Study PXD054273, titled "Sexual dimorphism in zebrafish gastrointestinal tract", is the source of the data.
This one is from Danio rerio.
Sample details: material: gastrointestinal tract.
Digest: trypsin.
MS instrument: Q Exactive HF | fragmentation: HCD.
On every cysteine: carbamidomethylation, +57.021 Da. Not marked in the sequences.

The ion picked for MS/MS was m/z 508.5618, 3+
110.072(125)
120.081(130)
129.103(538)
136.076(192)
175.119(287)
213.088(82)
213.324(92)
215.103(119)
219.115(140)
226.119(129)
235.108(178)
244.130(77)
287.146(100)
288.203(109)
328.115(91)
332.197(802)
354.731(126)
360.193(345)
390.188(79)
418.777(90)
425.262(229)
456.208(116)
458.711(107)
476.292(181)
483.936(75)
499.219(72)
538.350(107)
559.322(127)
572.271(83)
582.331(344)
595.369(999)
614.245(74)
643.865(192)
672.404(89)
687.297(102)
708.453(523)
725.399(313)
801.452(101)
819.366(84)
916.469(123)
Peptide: DFINCLQNHPEH
ID confidence: about even, 55%
What each peak is:
235.11 a2
120.08 imm(F)
110.07 imm(H)